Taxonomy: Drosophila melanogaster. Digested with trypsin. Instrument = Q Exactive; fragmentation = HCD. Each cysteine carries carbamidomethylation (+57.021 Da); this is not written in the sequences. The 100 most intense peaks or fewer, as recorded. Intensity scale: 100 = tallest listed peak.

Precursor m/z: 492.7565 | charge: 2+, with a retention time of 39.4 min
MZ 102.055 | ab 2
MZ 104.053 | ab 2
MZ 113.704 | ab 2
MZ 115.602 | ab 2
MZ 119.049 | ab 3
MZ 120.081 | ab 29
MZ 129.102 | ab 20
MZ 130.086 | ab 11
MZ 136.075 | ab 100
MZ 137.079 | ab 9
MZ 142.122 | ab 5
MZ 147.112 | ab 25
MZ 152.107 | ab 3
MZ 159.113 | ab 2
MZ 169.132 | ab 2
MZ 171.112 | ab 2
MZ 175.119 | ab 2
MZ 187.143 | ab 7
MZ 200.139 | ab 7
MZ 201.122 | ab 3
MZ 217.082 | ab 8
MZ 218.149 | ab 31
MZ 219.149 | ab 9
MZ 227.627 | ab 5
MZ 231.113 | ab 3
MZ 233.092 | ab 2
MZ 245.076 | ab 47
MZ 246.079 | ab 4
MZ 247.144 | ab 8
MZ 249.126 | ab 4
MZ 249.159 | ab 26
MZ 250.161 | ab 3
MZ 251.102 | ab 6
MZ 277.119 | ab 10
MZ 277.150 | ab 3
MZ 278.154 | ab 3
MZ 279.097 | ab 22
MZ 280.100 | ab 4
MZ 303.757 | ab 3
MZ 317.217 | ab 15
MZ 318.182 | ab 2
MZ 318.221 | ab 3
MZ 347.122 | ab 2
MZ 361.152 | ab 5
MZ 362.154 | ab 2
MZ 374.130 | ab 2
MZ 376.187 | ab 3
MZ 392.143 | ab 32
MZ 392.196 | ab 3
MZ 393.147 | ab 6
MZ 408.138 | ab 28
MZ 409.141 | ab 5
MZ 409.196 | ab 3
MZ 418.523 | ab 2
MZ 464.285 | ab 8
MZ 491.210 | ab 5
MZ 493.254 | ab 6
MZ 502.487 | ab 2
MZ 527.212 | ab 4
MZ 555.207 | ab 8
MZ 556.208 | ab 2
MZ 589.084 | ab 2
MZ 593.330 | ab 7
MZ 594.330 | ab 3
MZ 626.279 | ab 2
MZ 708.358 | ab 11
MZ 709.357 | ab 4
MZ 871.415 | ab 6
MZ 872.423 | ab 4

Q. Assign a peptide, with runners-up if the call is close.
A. {"IYDEFVAK": "confident, 99%"}

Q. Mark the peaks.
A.
102.06	imm(E)
120.08	imm(F)
129.10	y1-H2O
130.09	y1-NH3
136.08	imm(Y)
137.08	imm(Y) 13C
147.11	y1
171.11	VA internal
200.14	y2-H2O
201.12	y2-NH3
217.08	DE-CO internal
218.15	y2
219.15	FV-CO internal
245.08	DE internal
246.08	DE internal 13C
247.14	FV internal
249.16	a2
250.16	a2 13C
251.10	YD-CO internal
277.12	EF internal
277.15	b2
279.10	YD internal
280.10	YD internal 13C
317.22	y3
318.18	FVA internal
318.22	y3 13C
374.13	DEF-H2O internal
376.19	EFV internal
392.14	DEF internal
393.15	DEF internal 13C
408.14	YDE internal
409.14	YDE internal 13C
464.29	y4
491.21	DEFV internal
555.21	YDEF internal
556.21	YDEF internal 13C
593.33	y5
594.33	y5 13C
708.36	y6
709.36	y6 13C
871.42	y7
872.42	y7 13C

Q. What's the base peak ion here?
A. The ion at m/z 136.075 is imm(Y), corresponding to the immonium ion of tyrosine.

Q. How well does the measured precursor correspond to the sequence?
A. The calculated m/z equals 492.7555; accordingly, the error equals +2.1 ppm.

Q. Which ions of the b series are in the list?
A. b2.

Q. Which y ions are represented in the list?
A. y1, y2, y3, y4, y5, y6 and y7.